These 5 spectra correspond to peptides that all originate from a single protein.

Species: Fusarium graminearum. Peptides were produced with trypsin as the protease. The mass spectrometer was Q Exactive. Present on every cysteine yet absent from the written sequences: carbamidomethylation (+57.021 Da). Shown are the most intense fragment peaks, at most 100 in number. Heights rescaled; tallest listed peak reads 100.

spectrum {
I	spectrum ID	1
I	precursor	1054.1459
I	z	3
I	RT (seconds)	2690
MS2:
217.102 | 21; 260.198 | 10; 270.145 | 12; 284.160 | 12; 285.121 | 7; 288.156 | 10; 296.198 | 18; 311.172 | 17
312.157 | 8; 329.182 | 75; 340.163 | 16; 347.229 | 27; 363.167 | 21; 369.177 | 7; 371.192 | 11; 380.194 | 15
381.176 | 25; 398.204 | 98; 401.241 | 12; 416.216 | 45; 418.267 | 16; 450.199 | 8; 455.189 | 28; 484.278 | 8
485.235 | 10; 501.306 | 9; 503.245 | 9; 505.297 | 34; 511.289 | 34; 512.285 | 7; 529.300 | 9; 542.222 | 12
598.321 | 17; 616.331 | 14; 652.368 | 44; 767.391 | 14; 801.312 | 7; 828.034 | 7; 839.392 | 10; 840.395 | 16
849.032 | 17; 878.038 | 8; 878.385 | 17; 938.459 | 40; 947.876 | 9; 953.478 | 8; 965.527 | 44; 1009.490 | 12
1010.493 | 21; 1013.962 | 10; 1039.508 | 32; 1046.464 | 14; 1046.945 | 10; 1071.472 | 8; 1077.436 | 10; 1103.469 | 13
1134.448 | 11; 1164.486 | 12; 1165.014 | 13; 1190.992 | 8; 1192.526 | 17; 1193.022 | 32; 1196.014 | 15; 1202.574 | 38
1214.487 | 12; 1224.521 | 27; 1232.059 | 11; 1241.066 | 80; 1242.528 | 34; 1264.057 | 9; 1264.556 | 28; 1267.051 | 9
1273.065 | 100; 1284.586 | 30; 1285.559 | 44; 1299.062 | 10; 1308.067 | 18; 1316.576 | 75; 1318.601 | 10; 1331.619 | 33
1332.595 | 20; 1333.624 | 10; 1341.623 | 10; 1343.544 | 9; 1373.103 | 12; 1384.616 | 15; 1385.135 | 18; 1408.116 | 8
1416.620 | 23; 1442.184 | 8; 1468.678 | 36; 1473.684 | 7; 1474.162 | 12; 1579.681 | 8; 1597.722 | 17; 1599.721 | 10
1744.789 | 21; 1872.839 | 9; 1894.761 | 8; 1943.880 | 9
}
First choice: SQLSISPGGQDM[Oxidation]AQFEHEYTGNDFSASLK
Estimated probability: 0.99
Identified fragments: y2+ (260.198); internal-SIS-H2O (270.145); internal-SIS (288.156); b3-H2O+ (311.172); b3-NH3+ (312.157); b3+ (329.182); internal-PGGQ (340.163); y3+ (347.229); b4-H2O+ (398.204); y4-NH3+ (401.241); b4+ (416.216); y4+ (418.267); internal-PGGQD (455.189); a5+ (501.306); y5+ (505.297); b5-H2O+ (511.289); b5+ (529.300); b6-H2O+ (598.321); b6+ (616.331); y6+ (652.368); y7+ (767.391); y9+ (938.459); y10+ (1039.508); y19-CH4SO++ (1071.472); y19++ (1103.469); y22-CH4SO++ (1192.526); y22-CH4SO++ M+1 (1193.022); y21++ (1196.014); y11+ (1202.574); y22++ (1224.521); y23-H2O++ (1264.057); y23-NH3++ (1264.556); y23++ (1273.065); y24-NH3++ (1308.067); y24++ (1316.576); y12+ (1331.619); y25++ (1373.103); y26-NH3++ (1408.116); y13+ (1468.678); y14-H2O+ (1579.681); y14+ (1597.722); y15+ (1744.789); y16+ (1872.839); y17+ (1943.880)

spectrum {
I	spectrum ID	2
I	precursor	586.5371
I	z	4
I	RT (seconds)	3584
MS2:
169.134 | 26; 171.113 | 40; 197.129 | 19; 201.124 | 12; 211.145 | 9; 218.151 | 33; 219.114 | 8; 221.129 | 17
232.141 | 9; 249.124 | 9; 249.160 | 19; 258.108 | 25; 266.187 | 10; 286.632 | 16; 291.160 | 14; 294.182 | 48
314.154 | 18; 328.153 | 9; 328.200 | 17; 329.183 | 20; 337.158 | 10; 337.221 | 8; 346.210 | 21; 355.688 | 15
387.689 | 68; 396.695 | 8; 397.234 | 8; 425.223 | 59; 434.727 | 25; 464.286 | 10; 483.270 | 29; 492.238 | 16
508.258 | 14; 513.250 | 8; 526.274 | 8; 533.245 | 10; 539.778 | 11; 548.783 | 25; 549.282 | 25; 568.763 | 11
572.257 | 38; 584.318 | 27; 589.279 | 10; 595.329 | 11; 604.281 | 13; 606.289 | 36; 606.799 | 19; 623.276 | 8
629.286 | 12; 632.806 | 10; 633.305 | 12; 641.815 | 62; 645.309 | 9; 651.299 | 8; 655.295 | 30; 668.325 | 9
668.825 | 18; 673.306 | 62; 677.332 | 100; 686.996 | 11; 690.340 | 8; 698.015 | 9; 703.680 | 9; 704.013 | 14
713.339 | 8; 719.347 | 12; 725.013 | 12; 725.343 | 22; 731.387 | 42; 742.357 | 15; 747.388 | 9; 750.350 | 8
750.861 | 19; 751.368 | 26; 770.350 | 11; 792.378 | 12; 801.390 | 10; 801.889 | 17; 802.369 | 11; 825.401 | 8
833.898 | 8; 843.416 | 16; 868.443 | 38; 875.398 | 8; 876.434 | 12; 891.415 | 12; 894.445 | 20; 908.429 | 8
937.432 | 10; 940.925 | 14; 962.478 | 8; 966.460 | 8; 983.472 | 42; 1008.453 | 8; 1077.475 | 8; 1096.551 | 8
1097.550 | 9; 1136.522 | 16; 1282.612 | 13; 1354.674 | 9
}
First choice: VAPPVMM[Oxidation]TFAADIDHFTHQAK
Estimated probability: 0.90
Runners-up: VAPPVM[Oxidation]MTFAADIDHFTHQAK (0.10)
Localization is not certain.
Identified fragments (first sequence): internal-PV-CO (169.134); b2+ (171.113); internal-PV (197.129); y2-NH3+ (201.124); y2+ (218.151); internal-FA (219.114); internal-TF-CO (221.129); internal-TF (249.124); internal-AAD (258.108); internal-PPV (294.182); y3-H2O+ (328.200); y3-NH3+ (329.183); y3+ (346.210); internal-PPVM (425.223); y7++ (434.727); b5+ (464.286); y4+ (483.270); y8++ (492.238); internal-IDHF (513.250); y9-H2O++ (539.778); y9++ (548.783); y9++ M+1 (549.282); internal-PPVMM[Oxidation] (572.257); y5+ (584.318); b6+ (595.329); y10++ (606.289); y11-H2O++ (632.806); y11-NH3++ (633.305); y11++ (641.815); y12-H2O++ (668.325); y12-NH3++ (668.825); internal-PPVMM[Oxidation]T (673.306); y12++ (677.332); y19+++ (725.013); y19+++ M+1 (725.343); y6+ (731.387); b7+ (742.357); y13++ (750.861); y13++ M+1 (751.368); y14-H2O++ (792.378); y14++ (801.390); y14++ M+1 (801.889); b8-H2O+ (825.401); b8+ (843.416); y7+ (868.443); y8-NH3+ (966.460); y8+ (983.472); y9+ (1096.551); y9+ M+1 (1097.550); y11+ (1282.612)

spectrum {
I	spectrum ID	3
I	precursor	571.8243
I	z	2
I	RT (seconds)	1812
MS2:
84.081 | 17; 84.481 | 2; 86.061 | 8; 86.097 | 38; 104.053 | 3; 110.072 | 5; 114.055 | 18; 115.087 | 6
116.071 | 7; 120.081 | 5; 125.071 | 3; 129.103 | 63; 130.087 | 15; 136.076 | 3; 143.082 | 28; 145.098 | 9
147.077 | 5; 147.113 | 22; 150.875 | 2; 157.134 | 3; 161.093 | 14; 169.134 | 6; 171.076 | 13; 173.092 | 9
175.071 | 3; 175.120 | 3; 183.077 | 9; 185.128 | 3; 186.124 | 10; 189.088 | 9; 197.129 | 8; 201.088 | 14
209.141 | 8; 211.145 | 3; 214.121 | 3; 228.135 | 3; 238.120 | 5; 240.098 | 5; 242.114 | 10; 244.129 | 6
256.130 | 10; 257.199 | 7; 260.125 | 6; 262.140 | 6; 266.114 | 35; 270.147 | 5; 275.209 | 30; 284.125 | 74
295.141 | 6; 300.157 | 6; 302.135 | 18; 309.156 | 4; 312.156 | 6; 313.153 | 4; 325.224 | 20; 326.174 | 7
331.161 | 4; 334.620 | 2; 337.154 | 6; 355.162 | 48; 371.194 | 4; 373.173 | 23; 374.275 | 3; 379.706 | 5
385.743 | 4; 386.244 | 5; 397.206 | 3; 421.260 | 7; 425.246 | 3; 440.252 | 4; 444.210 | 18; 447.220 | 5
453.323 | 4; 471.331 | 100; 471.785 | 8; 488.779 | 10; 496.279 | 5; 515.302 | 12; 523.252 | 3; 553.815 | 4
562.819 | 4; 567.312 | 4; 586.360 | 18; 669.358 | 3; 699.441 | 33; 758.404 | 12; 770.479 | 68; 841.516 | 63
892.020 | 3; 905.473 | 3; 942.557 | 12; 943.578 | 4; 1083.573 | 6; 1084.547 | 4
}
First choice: [Acetyl]-ASTAALDPVKK
Estimated probability: 0.99
Identified fragments: imm(K-NH3) (84.081); a1+ (86.061); imm(L/I) (86.097); b1+ (114.055); internal-AA-CO (115.087); y1-H2O+ (129.103); y1-NH3+ (130.087); internal-AA (143.082); y1+ (147.113); internal-AL-CO (157.134); internal-ST-CO (161.093); internal-PV-CO (169.134); internal-ST-H2O (171.076); a2+ (173.092); b2-H2O+ (183.077); internal-AL (185.128); internal-ST (189.088); internal-PV (197.129); b2+ (201.088); internal-STA-H2O (242.114); internal-TAA (244.129); y2-H2O+ (257.199); internal-STA (260.125); y2+ (275.209); b3-H2O+ (284.125); internal-ALD (300.157); b3+ (302.135); internal-DPV (312.156); internal-PVK (325.224); internal-LDP (326.174); internal-STAA (331.161); b4-H2O+ (355.162); internal-AALD (371.194); b4+ (373.173); y3+ (374.275); y7++ (385.743); y8++ (421.260); internal-DPVK (440.252); b5+ (444.210); y4-H2O+ (453.323); y4+ (471.331); y9++ (471.785); y10++ (515.302); precursor-H2O++ (562.819); y5+ (586.360); y6+ (699.441); y7+ (770.479); y8+ (841.516); y9+ (942.557)

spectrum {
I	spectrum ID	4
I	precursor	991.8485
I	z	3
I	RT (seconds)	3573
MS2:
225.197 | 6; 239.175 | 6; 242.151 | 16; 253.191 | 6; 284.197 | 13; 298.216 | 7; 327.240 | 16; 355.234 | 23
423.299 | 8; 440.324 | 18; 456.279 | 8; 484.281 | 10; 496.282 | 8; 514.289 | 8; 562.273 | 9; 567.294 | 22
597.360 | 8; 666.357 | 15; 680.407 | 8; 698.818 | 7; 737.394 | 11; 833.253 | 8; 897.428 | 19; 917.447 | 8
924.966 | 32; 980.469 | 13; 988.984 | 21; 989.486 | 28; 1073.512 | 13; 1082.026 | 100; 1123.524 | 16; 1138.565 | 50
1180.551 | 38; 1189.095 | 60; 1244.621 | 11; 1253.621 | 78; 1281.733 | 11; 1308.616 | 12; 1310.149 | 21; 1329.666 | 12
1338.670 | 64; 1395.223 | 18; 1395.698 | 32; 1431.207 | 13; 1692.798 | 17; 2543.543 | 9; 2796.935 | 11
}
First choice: LALGLETLWQRPSLSQGPECAVSYAAR
Estimated probability: 0.99
Identified fragments: internal-ALG (242.151); internal-LGL (284.197); b3+ (298.216); a4+ (327.240); b4+ (355.234); y10++ (562.273); y5+ (567.294); b6+ (597.360); y6+ (666.357); b7-H2O+ (680.407); y7+ (737.394); y8+ (897.428); y17++ (924.966); y18-NH3++ (980.469); y18++ (988.984); y18++ M+1 (989.486); y19-NH3++ (1073.512); y19++ (1082.026); y10+ (1123.524); y20++ (1138.565); y11+ (1180.551); y21++ (1189.095); y22-H2O++ (1244.621); y22++ (1253.621); b11+ (1281.733); y12+ (1308.616); y23++ (1310.149); y24-H2O++ (1329.666); y24++ (1338.670); y25++ (1395.223); y16+ (1692.798)

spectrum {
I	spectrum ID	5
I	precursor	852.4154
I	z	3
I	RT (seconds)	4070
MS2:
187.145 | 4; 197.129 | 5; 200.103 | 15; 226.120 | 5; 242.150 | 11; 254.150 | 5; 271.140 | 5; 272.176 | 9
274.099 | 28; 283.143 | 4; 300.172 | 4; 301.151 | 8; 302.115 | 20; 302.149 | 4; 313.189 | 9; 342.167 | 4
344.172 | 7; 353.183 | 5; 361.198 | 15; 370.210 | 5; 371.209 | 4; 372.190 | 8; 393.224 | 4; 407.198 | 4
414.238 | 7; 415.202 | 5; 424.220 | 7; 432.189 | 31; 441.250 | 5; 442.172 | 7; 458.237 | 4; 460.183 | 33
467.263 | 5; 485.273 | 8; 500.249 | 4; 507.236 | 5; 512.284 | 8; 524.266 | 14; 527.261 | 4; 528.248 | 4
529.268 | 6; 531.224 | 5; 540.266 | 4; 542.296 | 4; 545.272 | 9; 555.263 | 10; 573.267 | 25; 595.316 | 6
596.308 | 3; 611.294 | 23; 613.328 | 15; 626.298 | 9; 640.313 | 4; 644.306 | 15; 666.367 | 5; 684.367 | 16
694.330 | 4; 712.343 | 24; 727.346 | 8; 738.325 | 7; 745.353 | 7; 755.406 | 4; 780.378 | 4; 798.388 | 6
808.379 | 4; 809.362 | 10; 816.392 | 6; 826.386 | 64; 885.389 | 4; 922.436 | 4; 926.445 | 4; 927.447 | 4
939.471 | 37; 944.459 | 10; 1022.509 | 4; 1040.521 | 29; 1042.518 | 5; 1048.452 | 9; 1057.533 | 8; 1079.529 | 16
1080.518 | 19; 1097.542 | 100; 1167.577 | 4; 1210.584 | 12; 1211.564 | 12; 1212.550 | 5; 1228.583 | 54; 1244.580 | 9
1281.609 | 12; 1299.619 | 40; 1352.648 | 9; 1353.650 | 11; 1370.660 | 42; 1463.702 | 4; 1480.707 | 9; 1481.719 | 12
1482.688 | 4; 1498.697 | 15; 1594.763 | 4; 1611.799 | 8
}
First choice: SADWIATAQLQAAMGTLNTSYWR
Estimated probability: 0.99
Identified fragments: internal-AQ (200.103); internal-QL (242.150); internal-QAA (271.140); internal-WI-CO (272.176); internal-TAQ-H2O (283.143); internal-WI (300.172); internal-TAQ (301.151); internal-DW (302.115); internal-AQL (313.189); y2-NH3+ (344.172); y2+ (361.198); internal-QLQ (370.210); internal-WIA (371.209); internal-ATAQ (372.190); internal-TAQL (414.238); internal-DWI (415.202); a4+ (432.189); internal-AQLQ (441.250); b4-H2O+ (442.172); b4+ (460.183); y3-NH3+ (507.236); y3+ (524.266); y9-H2O++ (540.266); a5+ (545.272); b5-H2O+ (555.263); b5+ (573.267); y4+ (611.294); b6-H2O+ (626.298); b6+ (644.306); y5-H2O+ (694.330); y5+ (712.343); b7-H2O+ (727.346); b7+ (745.353); b8-H2O+ (798.388); y6-H2O+ (808.379); y6-NH3+ (809.362); b8+ (816.392); y6+ (826.386); y7-NH3+ (922.436); b9-H2O+ (926.445); b9-H2O+ M+1 (927.447); y7+ (939.471); b9+ (944.459); y8-H2O+ (1022.509); y8+ (1040.521); b10+ (1057.533); y9-H2O+ (1079.529); y9-NH3+ (1080.518); y9+ (1097.542); b11-H2O+ (1167.577); y10-NH3+ (1211.564); y10+ (1228.583); y11-H2O+ (1281.609); y11+ (1299.619); y12-H2O+ (1352.648); y12-H2O+ M+1 (1353.650); y12+ (1370.660); y13-H2O+ (1480.707); y13-H2O+ M+1 (1481.719); y14-NH3+ (1594.763); y14+ (1611.799)

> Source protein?
Translocase of outer membrane 40 kDa subunit (FUG_LOCUS421448, A0A2H3HET7, Gibberella zeae).

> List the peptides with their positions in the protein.
ASTAALDPVKK (2-12), SQLSISPGGQDMAQFEHEYTGNDFSASLK (134-162), LALGLETLWQRPSLSQGPECAVSYAAR (189-215), SADWIATAQLQAAMGTLNTSYWR (218-240), VAPPVMMTFAADIDHFTHQAK (305-325).

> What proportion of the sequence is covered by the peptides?
Covered residues: 111/356 (31%).